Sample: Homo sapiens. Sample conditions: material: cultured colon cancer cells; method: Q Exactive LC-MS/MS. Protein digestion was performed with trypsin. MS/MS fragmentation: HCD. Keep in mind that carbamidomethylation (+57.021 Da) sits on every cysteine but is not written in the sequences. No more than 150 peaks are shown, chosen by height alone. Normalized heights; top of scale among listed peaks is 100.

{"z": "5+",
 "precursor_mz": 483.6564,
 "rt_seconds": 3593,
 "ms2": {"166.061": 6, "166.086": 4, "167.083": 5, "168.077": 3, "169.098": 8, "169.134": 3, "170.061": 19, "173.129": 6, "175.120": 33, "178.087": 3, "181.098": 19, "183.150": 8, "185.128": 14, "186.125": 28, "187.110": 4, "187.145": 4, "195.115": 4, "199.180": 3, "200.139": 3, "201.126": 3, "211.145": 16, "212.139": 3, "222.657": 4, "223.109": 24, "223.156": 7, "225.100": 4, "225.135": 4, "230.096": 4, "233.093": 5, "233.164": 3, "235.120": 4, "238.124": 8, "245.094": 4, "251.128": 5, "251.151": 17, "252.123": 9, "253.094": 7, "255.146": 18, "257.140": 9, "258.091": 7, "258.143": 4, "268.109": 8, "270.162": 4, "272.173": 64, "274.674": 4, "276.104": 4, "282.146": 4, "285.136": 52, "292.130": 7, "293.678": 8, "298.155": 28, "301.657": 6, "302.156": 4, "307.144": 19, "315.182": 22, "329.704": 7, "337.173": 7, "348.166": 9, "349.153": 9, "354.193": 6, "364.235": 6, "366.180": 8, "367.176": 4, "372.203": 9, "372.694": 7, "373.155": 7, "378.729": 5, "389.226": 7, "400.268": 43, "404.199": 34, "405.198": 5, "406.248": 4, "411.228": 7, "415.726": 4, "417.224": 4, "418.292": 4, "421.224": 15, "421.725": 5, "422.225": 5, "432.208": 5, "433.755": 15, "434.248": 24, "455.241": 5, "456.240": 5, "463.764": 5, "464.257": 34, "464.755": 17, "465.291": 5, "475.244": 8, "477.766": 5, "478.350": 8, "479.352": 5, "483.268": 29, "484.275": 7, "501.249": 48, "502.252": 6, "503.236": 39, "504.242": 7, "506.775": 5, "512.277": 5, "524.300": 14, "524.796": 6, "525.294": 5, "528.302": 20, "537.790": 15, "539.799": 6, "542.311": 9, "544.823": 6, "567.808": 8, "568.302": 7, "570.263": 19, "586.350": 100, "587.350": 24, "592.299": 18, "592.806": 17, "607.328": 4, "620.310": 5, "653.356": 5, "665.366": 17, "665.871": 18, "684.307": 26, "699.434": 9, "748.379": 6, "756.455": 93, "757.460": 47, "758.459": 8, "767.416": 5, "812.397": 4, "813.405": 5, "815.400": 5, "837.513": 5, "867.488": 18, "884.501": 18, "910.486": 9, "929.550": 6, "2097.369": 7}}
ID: GKWKPPM[Oxidation]IDNPSYQGIWKPR
Chance of being right: 99%
Calculated mass: 2413.2365 Da
Error: +3.8 ppm
Share of listed intensity explained: 43%
Protein's organism: Homo sapiens
Measured neutral mass: 2413.246 Da
Order not fixed by the main ion series: G1-K2, K4-M7, D9-N10
Fragment matches: 175.120 = y1, 272.173 = y2, 400.268 = y3, 586.350 = y4, 293.678 = y4++, 699.434 = y5, 756.455 = y6, 378.729 = y6++, 884.501 = y7, 524.300 = y8++, 567.808 = y9++, 411.228 = y10+++, 186.125 = b2, 372.203 = b3, 421.224 = b7++, 477.766 = b8++, 592.299 = b10++, 255.146 = y2-NH3, 867.488 = y7-NH3, 434.248 = y7-NH3++, 607.328 = y10-H2O++, 169.098 = b2-NH3, 354.193 = b3-H2O, 349.153 = internal YQG, 570.263 = internal PPM[Oxidation]ID, 684.307 = internal PPM[Oxidation]IDN, 421.725 = b7++ M+1, 422.225 = b7++ M+2, 587.350 = y4 M+1, 592.806 = b10++ M+1, 757.460 = y6 M+1, 758.459 = y6 M+2